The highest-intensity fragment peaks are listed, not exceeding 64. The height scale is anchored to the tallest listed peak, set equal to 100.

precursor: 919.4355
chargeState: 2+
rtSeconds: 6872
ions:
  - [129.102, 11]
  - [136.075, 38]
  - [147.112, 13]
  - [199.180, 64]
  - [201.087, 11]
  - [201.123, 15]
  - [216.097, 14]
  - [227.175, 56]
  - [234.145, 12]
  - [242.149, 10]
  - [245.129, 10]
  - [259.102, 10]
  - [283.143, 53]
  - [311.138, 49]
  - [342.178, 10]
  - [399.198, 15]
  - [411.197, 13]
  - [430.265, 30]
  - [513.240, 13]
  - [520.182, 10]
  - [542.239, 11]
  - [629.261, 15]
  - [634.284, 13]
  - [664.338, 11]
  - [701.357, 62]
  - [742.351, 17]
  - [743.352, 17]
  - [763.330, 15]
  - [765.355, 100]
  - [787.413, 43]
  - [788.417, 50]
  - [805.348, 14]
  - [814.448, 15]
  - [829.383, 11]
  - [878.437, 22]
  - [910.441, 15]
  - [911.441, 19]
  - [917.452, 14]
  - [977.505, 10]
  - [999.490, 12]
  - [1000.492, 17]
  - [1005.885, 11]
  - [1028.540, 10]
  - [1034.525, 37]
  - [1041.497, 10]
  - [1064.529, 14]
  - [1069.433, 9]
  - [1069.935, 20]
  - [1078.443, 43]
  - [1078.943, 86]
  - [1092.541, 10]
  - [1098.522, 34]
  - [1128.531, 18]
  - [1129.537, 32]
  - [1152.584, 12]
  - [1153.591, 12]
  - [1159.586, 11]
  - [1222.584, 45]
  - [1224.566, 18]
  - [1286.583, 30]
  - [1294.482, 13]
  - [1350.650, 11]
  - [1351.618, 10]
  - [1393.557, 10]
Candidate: YFLQGMGYIPSASM[Oxidation]TR (90%)
PTMs: oxidation on M14; Molecular formula: C82H124N20O24S2; Precursor mass error: +1.4 ppm; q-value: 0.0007; Taxon: Mus musculus; Neutral mass: 1836.856 Da
Annotation:
y7+ 765.355
y7-CH4SO+ 701.357
a2+ 283.143
b2+ 311.138
y12-CH4SO+ 1222.584
immonium Y 136.075
y10-CH4SO+ 1034.525
y10+ 1098.522
y12+ 1286.583
y8+ 878.437
y15-NH3++ 829.383
y13-CH4SO+ 1350.650
y9-CH4SO+ 977.505
y9+ 1041.497

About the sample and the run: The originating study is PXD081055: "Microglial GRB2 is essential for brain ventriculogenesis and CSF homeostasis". Species of origin: Mus musculus. The study asks how loss of the adaptor protein GRB2 in microglia affects brain development and cerebrospinal fluid homeostasis. Whole brains from control (Grb2 fl/fl) mice and hydrocephalic mice with microglia-specific Grb2 deletion (Cx3cr1-Cre Grb2 fl/fl) were compared by label-free proteomics. Sample details: material: whole brain; genotype: wild type (Grb2 fl/fl control). The digest was prepared with trypsin. Recorded with HCD fragmentation (instrument: Q Exactive Plus).